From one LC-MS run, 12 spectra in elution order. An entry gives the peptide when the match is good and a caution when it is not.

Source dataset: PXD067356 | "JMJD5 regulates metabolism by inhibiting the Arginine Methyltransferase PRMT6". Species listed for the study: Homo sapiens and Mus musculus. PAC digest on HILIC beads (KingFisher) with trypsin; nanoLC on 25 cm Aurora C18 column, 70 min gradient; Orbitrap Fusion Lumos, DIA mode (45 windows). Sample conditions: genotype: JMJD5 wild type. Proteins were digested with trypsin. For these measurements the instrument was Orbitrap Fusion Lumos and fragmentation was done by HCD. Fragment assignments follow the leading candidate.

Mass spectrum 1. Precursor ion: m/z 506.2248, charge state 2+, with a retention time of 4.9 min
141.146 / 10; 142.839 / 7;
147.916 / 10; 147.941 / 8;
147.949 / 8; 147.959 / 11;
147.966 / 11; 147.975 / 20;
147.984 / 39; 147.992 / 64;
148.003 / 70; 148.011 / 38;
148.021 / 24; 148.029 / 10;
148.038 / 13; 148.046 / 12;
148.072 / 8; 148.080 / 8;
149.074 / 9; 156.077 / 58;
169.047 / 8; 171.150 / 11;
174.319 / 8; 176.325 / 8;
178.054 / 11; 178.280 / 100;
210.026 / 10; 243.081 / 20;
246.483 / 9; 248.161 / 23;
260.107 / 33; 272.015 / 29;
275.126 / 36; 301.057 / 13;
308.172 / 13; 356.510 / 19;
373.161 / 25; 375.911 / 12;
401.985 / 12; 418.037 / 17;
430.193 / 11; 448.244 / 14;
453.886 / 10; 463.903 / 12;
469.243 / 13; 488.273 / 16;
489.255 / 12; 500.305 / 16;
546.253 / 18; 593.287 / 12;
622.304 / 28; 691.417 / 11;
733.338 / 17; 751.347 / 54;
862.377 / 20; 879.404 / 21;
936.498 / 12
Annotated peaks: 243.081: b2-NH3, 248.161: y2, 260.107: b2, 622.304: y6, 733.338: y7-H2O, 751.347: y7, 862.377: y8-NH3, 879.404: y8
Assignment: MQESGTETK with an M+1 precursor [0.90]

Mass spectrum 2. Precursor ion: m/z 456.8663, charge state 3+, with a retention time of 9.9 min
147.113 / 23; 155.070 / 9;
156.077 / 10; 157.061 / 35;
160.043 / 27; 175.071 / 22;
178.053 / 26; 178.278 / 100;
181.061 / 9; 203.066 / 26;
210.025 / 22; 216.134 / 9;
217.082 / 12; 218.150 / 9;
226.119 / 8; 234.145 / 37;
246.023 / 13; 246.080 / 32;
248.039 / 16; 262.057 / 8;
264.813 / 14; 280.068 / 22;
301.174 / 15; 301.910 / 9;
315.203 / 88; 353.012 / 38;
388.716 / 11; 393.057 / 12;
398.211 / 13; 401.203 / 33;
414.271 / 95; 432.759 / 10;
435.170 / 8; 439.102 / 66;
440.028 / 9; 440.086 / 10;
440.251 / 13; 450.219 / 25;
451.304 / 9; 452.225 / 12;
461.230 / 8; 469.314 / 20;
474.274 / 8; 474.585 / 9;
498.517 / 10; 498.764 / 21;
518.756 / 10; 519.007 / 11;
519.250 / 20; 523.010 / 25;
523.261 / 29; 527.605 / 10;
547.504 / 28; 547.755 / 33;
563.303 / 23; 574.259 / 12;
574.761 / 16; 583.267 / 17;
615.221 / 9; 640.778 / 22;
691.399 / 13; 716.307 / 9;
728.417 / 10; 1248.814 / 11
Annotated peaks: 147.113: y1, 175.071: a2, 203.066: b2, 216.134: y2-H2O, 234.145: y2, 450.219: y4, 452.225: y8-H2O(2+), 461.230: y8(2+), 563.303: y5, 574.259: y10-H2O(2+), 574.761: y10-H2O(2+) isotope, 583.267: y10(2+), 640.778: y11(2+), 691.399: y6
Assignment: SDEDDDKLSESK with an M+1 precursor [0.99]

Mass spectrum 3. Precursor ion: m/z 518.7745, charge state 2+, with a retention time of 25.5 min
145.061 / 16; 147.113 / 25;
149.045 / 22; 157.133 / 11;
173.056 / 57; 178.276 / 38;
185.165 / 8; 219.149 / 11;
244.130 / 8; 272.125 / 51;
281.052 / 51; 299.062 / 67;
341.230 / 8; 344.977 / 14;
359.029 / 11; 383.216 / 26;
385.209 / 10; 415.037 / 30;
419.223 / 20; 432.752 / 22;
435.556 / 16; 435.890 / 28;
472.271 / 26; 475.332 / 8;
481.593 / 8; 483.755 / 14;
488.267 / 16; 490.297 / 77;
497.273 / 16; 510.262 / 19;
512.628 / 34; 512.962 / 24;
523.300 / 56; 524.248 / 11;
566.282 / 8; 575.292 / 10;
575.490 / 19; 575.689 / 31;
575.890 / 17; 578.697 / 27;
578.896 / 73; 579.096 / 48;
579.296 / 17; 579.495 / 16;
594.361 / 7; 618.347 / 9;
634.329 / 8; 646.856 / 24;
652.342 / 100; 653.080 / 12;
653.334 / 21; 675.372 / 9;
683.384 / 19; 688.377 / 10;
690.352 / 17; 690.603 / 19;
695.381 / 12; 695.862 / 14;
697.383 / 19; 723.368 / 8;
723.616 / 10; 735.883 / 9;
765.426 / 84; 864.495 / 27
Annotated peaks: 145.061: a1, 147.113: y1, 173.056: b1, 244.130: a2, 272.125: b2, 383.216: y6(2+), 385.209: b3, 432.752: y7(2+), 510.262: p-NH3(2+), 523.300: y4, 634.329: y5-H2O, 652.342: y5, 765.426: y6, 864.495: y7
Assignment: (carb)-EVIEGYRK [0.90]

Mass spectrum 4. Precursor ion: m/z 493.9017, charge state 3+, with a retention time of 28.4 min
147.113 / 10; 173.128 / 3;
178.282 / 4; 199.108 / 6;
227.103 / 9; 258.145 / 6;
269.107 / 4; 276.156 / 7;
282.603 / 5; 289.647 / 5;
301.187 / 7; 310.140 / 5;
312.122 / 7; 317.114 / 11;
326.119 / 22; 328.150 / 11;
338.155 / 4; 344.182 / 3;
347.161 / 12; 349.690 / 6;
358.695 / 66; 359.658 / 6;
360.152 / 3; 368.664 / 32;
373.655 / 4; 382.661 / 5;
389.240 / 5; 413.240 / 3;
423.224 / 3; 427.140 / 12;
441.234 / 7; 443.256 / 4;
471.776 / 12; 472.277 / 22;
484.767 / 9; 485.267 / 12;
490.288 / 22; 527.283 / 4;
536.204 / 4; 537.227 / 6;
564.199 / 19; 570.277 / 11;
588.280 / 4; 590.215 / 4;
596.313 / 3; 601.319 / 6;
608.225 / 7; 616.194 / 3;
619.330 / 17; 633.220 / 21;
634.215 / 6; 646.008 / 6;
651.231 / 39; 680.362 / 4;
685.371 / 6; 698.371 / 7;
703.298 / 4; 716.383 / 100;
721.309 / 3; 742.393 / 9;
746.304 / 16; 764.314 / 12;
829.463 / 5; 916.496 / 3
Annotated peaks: 147.113: y1, 199.108: internal-PE-CO, 227.103: internal-PE, 258.145: y2-H2O, 269.107: internal-MH, 276.156: y2, 282.603: b4(2+), 310.140: internal-PET-H2O, 317.114: b5-H2O(2+), 326.119: b5(2+), 328.150: internal-PET, 344.182: internal-ETL, 349.690: y6-H2O(2+), 358.695: y6(2+), 373.655: b6-H2O(2+), 382.661: b6(2+), 389.240: y3, 427.140: b3, 441.234: internal-LPET, 472.277: y4-H2O, 490.288: y4, 527.283: y9(2+), 536.204: a4, 537.227: b9-H2O(2+), 564.199: b4, 570.277: internal-PETLE, 601.319: y5-H2O, 619.330: y5, 633.220: b5-H2O, 651.231: b5, 698.371: y6-H2O, 716.383: y6, 746.304: b6-H2O, 764.314: b6, 829.463: y7, 916.496: y8
Assignment: (carb)-DMHHSLPETLEK [0.90]

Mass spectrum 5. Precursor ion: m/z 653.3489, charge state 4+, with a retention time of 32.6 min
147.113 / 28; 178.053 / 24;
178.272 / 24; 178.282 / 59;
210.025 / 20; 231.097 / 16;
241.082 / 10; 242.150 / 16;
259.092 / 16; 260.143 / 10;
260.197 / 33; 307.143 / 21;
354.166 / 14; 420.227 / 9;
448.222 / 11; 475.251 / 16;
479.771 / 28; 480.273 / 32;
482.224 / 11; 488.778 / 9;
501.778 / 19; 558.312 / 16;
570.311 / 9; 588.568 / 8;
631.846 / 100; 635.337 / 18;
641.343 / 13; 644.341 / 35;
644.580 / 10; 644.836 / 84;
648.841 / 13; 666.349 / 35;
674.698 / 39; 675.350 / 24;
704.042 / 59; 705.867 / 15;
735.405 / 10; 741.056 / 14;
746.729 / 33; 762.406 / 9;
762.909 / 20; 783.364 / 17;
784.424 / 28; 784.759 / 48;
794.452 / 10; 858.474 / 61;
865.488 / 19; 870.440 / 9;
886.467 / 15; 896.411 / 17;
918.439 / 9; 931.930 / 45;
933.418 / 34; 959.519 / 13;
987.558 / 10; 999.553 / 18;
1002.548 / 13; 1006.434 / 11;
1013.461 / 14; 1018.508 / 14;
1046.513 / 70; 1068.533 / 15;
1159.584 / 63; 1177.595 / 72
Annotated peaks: 147.113: y1, 231.097: a2, 241.082: b2-H2O, 259.092: b2, 354.166: b3-H2O, 482.224: b4-H2O, 501.778: y9(2+), 570.311: y10(2+), 588.568: y21(4+), 641.343: y12(2+), 666.349: y18(3+), 704.042: y19(3+), 705.867: y13(2+), 746.729: y20(3+), 762.406: y14(2+), 762.909: y14(2+) isotope, 784.424: y21(3+), 784.759: y21(3+) isotope, 794.452: y7, 865.488: y8, 870.440: y16(2+), 1002.548: y9, 1068.533: b9-H2O
Assignment: EELQLTRSELEAAHHASAVRFSK with an M+1 precursor [0.90]

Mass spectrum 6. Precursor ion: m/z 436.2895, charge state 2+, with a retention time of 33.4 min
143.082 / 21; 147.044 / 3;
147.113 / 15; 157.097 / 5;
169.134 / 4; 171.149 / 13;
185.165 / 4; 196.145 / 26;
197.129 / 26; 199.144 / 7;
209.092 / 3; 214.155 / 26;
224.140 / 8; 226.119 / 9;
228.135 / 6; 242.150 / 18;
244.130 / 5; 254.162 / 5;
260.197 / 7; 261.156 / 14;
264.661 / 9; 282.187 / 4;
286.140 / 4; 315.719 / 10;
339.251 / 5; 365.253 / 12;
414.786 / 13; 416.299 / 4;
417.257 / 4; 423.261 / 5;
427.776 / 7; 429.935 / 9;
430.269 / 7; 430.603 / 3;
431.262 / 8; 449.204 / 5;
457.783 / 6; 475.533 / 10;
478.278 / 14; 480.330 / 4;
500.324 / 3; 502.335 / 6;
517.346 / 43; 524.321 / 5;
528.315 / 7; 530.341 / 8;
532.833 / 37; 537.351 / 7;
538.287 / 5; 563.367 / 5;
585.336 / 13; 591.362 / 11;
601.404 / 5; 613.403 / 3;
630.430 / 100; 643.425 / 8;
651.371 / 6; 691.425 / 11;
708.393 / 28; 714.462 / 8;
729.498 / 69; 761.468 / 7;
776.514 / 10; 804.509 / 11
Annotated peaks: 143.082: b1, 147.113: y1, 214.155: a2, 224.140: b2-H2O, 242.150: b2, 260.197: y2, 315.719: y5(2+), 365.253: y6(2+), 416.299: y3, 427.776: p-NH3(2+), 500.324: y4-NH3, 517.346: y4, 613.403: y5-NH3, 630.430: y5, 729.498: y6
Assignment: (carb)-VVITRLK [0.85]; else something unlisted [0.15]

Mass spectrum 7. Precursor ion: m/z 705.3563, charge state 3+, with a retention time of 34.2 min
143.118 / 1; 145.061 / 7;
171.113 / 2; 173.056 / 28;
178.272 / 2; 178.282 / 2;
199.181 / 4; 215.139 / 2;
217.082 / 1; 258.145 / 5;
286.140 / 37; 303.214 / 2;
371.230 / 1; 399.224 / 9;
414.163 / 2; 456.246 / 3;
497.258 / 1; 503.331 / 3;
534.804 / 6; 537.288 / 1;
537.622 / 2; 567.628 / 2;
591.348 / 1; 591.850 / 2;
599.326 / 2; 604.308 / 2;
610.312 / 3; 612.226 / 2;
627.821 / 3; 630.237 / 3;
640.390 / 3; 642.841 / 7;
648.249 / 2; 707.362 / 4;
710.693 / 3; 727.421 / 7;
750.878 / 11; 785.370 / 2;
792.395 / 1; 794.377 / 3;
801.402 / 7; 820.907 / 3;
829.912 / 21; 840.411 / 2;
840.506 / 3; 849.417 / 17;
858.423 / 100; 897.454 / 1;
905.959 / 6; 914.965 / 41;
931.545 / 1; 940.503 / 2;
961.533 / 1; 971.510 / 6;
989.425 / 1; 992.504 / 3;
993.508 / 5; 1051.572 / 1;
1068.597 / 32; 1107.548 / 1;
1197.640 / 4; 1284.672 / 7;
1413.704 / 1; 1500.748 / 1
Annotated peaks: 143.118: internal-IG-CO, 145.061: a1, 171.113: internal-IG, 173.056: b1, 217.082: internal-SE, 258.145: a2, 286.140: b2, 303.214: y2, 371.230: a3, 399.224: b3, 456.246: b4, 503.331: y4, 534.804: y9(2+), 599.326: y10(2+), 610.312: y17(3+), 640.390: y5, 642.841: y11(2+), 707.362: y12(2+), 727.421: y6, 750.878: y13(2+), 792.395: y14-H2O(2+), 801.402: y14(2+), 820.907: y15-H2O(2+), 829.912: y15(2+), 840.506: y7, 849.417: y16-H2O(2+), 858.423: y16(2+), 905.959: y17-H2O(2+), 914.965: y17(2+), 971.510: y18(2+), 1051.572: y9-NH3, 1068.597: y9, 1197.640: y10, 1284.672: y11, 1413.704: y12, 1500.748: y13
Assignment: (carb)-EIIGGTSESEPMLSHTVRK [0.90]

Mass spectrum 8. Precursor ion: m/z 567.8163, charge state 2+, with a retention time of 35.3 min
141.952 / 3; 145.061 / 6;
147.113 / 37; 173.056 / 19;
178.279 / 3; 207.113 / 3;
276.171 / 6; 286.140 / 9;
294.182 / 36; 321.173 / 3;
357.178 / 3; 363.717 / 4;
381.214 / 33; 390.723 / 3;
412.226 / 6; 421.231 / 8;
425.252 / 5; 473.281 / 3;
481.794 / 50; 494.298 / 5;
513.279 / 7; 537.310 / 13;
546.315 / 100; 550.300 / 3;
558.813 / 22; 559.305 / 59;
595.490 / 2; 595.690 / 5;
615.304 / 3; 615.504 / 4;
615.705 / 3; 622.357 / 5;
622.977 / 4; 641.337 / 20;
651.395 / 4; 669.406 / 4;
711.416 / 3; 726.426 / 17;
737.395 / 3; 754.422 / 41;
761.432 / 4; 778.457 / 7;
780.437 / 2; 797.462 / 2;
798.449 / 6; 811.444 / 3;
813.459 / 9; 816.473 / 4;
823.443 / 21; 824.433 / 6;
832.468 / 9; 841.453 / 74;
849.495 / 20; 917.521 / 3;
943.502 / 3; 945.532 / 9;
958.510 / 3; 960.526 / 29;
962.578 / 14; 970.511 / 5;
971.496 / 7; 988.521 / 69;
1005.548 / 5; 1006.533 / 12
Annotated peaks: 145.061: a1, 147.113: y1, 173.056: b1, 276.171: y2-H2O, 286.140: b2, 294.182: y2, 321.173: b5(2+), 357.178: b3, 381.214: y3, 412.226: b7-H2O(2+), 421.231: b7(2+), 425.252: y7(2+), 473.281: y8-NH3(2+), 481.794: y8(2+), 494.298: y4, 513.279: b4, 558.813: p-H2O(2+), 559.305: p-NH3(2+), 622.357: y5, 641.337: b5, 726.426: a6, 737.395: b6-NH3, 754.422: b6, 761.432: y6-NH3, 778.457: y6, 813.459: a7, 823.443: b7-H2O, 824.433: b7-NH3, 832.468: y7-NH3, 841.453: b7, 849.495: y7, 960.526: a8, 962.578: y8, 970.511: b8-H2O, 971.496: b8-NH3, 988.521: b8
Assignment: (carb)-ELARQISFK [0.90]

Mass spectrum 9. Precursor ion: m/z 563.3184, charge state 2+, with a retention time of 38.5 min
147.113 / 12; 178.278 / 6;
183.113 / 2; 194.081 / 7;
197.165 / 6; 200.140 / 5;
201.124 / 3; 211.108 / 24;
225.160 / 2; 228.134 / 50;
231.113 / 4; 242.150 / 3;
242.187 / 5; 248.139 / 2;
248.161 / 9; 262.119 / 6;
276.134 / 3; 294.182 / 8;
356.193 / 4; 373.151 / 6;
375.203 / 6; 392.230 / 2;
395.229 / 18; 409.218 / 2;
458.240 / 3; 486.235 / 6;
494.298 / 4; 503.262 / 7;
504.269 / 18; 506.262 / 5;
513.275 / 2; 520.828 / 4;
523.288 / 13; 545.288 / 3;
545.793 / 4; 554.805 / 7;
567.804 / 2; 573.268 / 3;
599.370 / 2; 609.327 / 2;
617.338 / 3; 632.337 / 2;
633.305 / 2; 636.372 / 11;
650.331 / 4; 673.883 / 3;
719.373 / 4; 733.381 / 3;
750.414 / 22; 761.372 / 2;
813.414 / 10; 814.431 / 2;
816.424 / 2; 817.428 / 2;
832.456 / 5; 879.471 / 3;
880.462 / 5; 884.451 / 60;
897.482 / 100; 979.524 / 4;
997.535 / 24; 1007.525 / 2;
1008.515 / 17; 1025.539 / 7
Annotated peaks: 147.113: y1, 225.160: b2-NH3, 242.150: internal-IAG, 242.187: b2, 276.134: internal-AGF, 294.182: y2, 494.298: y4, 554.805: p-NH3(2+), 609.327: y5, 632.337: b6, 719.373: b7, 813.414: y7, 832.456: b8, 884.451: y8, 979.524: b9, 997.535: y9
Assignment: KIAGFDSIFK [0.99]

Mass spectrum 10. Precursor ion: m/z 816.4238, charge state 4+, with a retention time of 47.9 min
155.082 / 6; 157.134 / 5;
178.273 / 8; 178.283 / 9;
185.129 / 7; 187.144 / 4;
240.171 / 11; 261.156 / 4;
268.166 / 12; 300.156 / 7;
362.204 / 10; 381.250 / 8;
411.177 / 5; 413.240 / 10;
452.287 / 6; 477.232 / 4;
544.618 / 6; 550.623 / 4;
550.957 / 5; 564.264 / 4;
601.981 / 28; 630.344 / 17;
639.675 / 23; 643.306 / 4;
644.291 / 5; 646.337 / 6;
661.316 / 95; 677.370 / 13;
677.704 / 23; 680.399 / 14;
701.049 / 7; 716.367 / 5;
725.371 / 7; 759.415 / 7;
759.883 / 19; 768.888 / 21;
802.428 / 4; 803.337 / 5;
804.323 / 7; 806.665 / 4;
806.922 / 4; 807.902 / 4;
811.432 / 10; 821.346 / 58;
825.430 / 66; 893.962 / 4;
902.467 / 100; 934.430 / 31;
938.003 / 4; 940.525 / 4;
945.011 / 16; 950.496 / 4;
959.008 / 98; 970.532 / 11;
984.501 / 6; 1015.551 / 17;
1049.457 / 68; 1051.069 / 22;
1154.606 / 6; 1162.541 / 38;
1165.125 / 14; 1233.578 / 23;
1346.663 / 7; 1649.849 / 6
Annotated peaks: no ion series assigned
Assignment: none found

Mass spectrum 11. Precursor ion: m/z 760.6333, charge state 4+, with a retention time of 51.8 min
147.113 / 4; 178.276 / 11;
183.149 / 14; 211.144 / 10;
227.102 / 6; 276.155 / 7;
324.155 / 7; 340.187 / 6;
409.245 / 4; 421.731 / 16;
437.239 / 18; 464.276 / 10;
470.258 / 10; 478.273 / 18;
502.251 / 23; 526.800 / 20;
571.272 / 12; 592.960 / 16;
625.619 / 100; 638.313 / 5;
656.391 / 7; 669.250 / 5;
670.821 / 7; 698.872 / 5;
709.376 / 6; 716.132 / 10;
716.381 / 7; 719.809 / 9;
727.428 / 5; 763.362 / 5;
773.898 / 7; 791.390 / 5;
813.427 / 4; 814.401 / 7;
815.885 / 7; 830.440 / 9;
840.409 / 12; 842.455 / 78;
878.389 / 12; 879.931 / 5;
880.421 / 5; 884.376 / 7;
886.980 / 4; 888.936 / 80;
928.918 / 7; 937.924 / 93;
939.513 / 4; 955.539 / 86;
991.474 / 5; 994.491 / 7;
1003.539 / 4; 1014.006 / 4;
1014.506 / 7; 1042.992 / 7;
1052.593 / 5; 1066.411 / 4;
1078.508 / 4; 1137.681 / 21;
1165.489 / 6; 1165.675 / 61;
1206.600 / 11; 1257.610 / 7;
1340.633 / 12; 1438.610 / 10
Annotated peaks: 147.113: y1, 183.149: internal-LP-CO, 211.144: internal-LP, 227.102: internal-PE, 276.155: y2, 324.155: internal-PPE, 340.187: internal-PEL, 421.731: b7(2+), 437.239: internal-LPPE, 478.273: b8(2+), 502.251: y4, 526.800: b9(2+), 571.272: y5-H3PO4, 625.619: y17(3+), 656.391: b5, 669.250: y5, 670.821: y13-H3PO4(2+), 719.809: y13(2+), 727.428: b6, 840.409: y16-H3PO4(2+), 842.455: b7, 884.376: y7, 888.936: y17-H3PO4(2+), 928.918: y17-H2O(2+), 937.924: y17(2+), 955.539: b8, 1014.506: y9-H3PO4, 1042.992: y19(2+), 1052.593: b9, 1137.681: a10, 1165.675: b10, 1340.633: y13-H3PO4, 1438.610: y13
Assignment: LRC(cam)LLADLPLPPELPGGDDLSKS(ph)PEEK [0.98]

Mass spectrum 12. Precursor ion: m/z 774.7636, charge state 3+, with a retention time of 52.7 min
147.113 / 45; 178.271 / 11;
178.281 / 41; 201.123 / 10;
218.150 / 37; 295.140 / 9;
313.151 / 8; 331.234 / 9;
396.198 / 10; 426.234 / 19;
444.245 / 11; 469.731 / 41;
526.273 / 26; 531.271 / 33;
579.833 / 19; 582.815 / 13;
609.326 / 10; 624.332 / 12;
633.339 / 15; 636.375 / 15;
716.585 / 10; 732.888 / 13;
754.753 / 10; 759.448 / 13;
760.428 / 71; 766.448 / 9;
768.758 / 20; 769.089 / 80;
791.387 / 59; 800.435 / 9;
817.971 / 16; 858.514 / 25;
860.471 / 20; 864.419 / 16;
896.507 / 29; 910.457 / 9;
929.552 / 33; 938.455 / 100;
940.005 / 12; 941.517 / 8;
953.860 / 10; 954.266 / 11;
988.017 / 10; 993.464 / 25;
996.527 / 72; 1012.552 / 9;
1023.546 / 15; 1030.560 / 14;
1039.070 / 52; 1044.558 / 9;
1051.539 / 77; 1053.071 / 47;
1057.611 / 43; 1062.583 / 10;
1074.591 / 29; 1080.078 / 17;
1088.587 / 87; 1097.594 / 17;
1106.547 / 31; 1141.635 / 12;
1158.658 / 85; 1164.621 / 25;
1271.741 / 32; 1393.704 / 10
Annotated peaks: 147.113: y1, 201.123: y2-NH3, 218.150: y2, 331.234: y3, 396.198: b6(2+), 469.731: b7(2+), 526.273: b8(2+), 531.271: b4, 579.833: y11(2+), 582.815: b9(2+), 624.332: b10-H2O(2+), 633.339: b10(2+), 636.375: y12(2+), 732.888: b12(2+), 759.448: y7, 766.448: y14(2+), 768.758: p-H2O(3+), 769.089: p-NH3(3+), 791.387: b6, 858.514: y8, 860.471: b14(2+), 896.507: y16(2+), 910.457: a7, 929.552: y9, 938.455: b7, 988.017: b17-NH3(2+), 996.527: b17(2+), 1023.546: a8, 1044.558: b18-NH3(2+), 1051.539: b8, 1053.071: b18(2+), 1057.611: y10, 1080.078: b19-NH3(2+), 1088.587: b19(2+), 1141.635: y11-NH3, 1158.658: y11, 1164.621: b9, 1271.741: y12
Assignment: (carb)-RSLMPYFLLTQAVRTGNLAK [0.40]; else something unlisted [0.60]